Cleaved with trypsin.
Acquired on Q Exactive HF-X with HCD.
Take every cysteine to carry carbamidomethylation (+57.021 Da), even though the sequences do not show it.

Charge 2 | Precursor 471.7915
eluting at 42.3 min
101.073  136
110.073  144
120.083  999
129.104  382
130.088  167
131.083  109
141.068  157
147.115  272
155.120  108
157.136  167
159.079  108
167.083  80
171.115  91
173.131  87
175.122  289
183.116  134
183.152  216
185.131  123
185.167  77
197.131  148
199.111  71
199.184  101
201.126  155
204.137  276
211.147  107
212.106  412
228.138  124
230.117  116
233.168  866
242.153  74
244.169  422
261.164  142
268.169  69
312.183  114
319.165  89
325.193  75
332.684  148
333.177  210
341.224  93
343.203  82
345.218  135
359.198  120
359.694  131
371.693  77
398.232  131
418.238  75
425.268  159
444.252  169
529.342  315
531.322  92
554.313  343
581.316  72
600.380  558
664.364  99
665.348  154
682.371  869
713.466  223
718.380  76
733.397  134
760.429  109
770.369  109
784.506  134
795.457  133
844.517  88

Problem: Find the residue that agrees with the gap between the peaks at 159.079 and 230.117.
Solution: The peaks are 71.038 apart, matching alanine (A) with residue mass 71.037.

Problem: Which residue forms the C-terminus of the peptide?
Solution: Lysine (K).

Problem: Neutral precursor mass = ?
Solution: 941.568 Da [(m/z − 1.00728) × 2].

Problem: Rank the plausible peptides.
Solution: GTALAALTPK
Probability correct: 99%
Competing matches: none found

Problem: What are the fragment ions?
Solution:
y1-H2O	129.104
y1-NH3	130.088
a2	131.083
b2-H2O	141.068
y1	147.115
b2	159.079
b3-H2O	212.106
b3	230.117
y2	244.169
b4-H2O	325.193
b4	343.203
y3	345.218
y5	529.342
y6	600.380
y7	713.466
y8	784.506

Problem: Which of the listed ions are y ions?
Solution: y1, y2, y3, y5, y6, y7 and y8.

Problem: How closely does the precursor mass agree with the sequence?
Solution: From the calculated m/z, 471.7846, an error of +14.7 ppm follows.

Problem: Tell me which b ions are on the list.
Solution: b2, b3 and b4.

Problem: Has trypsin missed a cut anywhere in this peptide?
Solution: It has none.